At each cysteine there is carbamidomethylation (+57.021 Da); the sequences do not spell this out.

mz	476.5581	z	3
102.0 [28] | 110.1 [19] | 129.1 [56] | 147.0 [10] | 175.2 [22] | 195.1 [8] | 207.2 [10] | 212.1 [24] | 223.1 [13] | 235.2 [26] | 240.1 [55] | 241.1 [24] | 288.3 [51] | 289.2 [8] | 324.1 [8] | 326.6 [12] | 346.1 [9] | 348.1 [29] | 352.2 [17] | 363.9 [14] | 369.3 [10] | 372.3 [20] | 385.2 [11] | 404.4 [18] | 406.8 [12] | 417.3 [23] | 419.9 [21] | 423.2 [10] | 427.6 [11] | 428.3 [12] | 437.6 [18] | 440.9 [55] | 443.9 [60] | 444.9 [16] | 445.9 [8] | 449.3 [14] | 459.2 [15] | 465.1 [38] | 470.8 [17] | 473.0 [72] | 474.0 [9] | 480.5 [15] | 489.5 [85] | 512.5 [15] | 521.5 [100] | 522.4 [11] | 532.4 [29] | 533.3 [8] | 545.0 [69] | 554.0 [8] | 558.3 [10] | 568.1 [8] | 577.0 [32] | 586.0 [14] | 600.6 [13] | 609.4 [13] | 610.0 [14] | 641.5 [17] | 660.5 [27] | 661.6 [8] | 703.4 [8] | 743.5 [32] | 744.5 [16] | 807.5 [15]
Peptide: EQEPHM[Oxidation]KDEIR
How sure: 99%
Molecular formula: C58H94N18O22S; Monoisotopic mass: 1426.6511 Da; Intensity explained: 32%; Bonds covered: 9 of 10; Protein match: ARM repeats containing protein (TGME49_261440, A0A125YNN5); Residues: 98-108; Order not fixed by the main ion series: E1-Q2
Peak labels: y8++ (521.5), y7++ (473.0), b2-H2O (240.1), y2 (288.3), y4 (532.4), y5 (660.5), y3 (417.3), y1 (175.2), imm H (110.1), y6++ (404.4), precursor-H2O+++ (470.8), y6 (807.5), y9++ (586.0), y4 isotope (533.3), y5 isotope (661.6)

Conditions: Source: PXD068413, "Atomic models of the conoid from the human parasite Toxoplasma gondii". Organism(s): Toxoplasma gondii. The digesting enzyme was trypsin. Mass spectrometer: Orbitrap Eclipse. Fragment masses are of low resolution, good to about 0.5 m/z.